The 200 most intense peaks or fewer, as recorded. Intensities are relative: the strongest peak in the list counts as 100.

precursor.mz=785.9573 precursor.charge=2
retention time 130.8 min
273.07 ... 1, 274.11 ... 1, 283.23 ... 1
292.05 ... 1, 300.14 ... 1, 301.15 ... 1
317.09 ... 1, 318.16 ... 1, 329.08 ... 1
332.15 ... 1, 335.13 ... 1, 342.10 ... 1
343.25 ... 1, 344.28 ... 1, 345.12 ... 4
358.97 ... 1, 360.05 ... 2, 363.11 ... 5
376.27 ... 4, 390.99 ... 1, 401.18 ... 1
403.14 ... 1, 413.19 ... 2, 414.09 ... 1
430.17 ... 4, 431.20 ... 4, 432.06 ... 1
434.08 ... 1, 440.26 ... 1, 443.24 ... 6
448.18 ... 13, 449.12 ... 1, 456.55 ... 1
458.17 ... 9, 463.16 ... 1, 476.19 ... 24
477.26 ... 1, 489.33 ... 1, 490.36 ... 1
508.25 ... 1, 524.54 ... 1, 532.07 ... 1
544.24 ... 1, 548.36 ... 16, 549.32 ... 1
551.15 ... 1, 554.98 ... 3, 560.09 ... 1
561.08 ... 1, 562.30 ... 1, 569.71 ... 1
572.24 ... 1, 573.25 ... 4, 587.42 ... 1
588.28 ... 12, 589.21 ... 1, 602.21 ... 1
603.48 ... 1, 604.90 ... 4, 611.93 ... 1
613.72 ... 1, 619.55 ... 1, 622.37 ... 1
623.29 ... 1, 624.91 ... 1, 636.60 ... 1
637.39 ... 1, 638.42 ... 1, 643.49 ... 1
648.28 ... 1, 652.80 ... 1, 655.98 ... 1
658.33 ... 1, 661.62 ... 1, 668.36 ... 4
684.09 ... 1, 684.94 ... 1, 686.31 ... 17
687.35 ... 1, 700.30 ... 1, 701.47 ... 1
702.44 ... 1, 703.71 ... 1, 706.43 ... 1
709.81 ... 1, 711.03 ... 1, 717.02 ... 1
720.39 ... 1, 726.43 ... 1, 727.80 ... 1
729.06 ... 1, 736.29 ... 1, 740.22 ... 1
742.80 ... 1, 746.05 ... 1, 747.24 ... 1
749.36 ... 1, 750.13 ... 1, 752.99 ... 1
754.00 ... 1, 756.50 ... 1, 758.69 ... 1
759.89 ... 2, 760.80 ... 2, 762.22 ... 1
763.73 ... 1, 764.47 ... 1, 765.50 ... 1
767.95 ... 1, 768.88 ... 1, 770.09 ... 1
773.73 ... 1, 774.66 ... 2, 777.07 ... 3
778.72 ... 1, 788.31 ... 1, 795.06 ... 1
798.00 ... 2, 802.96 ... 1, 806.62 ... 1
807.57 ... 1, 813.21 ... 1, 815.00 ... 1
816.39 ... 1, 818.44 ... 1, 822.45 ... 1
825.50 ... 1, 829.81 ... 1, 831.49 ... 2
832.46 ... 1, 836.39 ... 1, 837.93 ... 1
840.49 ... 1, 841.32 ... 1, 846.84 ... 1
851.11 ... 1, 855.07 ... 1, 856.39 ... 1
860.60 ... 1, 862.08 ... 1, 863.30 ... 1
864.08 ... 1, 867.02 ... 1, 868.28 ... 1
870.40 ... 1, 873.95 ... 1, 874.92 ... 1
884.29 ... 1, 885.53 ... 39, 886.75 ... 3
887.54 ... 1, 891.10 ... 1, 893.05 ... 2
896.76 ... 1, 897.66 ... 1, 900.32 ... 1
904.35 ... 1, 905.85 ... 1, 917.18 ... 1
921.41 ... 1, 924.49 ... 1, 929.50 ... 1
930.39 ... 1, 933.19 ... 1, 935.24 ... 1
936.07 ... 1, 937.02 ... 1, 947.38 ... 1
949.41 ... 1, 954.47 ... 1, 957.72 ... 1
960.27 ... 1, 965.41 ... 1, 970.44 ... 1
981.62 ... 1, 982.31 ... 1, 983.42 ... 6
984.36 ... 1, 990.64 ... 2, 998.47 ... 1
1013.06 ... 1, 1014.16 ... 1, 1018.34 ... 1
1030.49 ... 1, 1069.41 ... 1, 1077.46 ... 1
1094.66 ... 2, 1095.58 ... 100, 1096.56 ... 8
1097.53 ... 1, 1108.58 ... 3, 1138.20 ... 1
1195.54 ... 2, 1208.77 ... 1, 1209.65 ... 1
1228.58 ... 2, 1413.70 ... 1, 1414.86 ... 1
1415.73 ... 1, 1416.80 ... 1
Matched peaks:
376.27: y1 +K(+229.16)
588.28: y3 +PD
885.53: y6 +PSL
443.24: y6++
1095.58: y8 +PI
548.36: y8++
604.90: y9++ +I
363.11: b4
476.19: b5 +I
573.25: b6 +P
686.31: b7 +I
983.42: b10 +PSL
345.12: b4-H2O
458.17: b5-H2O
668.36: b7-H2O
448.18: a5
777.07: precursor-H2O++
477.26: b5 13C
589.21: y3 13C
687.35: b7 13C
984.36: b10 13C
1096.56: y8 13C
Sequence: FGSAIPIPSLPDK(+229.16), almost certain, 99%
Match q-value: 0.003 | Neutral mass: 1569.900 Da | Order not shown by the fragments: F1-A4, P8-L10, P11-D12

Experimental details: In terms of species, the sample is from Homo sapiens. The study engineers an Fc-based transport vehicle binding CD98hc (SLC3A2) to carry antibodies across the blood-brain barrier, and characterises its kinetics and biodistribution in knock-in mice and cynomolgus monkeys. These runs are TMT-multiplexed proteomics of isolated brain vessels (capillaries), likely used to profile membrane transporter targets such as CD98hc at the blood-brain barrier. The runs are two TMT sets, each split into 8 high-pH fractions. Proteins were proteolysed with trypsin. The spectra come from Orbitrap Fusion, and fragmentation was by CID. Fragment m/z values are accurate only to about 0.5.